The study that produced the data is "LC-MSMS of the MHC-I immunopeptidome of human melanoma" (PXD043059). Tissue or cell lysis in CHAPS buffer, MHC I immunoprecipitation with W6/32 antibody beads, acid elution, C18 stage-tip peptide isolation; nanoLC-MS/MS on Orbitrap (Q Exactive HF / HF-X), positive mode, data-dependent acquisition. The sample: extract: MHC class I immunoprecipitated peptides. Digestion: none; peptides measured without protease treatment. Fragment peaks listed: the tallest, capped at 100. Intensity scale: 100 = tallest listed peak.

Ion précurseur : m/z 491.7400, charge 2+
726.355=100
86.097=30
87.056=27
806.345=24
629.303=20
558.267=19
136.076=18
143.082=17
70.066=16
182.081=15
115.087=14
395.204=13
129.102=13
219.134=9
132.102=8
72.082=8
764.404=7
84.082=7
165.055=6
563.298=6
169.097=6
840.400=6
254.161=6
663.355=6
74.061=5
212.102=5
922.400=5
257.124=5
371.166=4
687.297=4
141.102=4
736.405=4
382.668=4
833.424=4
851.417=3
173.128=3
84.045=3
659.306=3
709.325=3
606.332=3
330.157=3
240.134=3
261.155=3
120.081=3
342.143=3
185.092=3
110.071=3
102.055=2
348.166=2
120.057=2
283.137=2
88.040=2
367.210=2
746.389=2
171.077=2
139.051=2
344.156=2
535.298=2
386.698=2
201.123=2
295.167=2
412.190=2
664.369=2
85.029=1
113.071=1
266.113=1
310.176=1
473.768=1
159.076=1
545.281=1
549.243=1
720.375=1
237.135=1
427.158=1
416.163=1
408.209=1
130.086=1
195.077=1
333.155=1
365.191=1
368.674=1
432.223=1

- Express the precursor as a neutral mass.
  It is 981.465 Da, since (m/z − 1.00728) × 2 gives that value.

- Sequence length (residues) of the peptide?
  9 residues.

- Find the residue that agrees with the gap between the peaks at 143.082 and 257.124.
  Gap: 114.042 | Match: asparagine (N) | Residue mass: 114.043

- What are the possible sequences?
  AANPAYGRY
Reliability: very strong

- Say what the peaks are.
  70.066 (Imm-P), 87.056 (Imm-N), 115.087 (a2+), 136.076 (Imm-Y), 141.102 (int. PA-CO), 143.082 (b2+), 169.097 (int. PA), 182.081 (y1+), 212.102 (int. NP), 257.124 (b3+), 395.204 (y3+), 412.190 (y7-NH3++), 545.281 (int. PAYGR), 558.267 (y4+), 629.303 (y5+), 709.325 (y6-NH3+), 726.355 (y6+), 840.400 (y7+)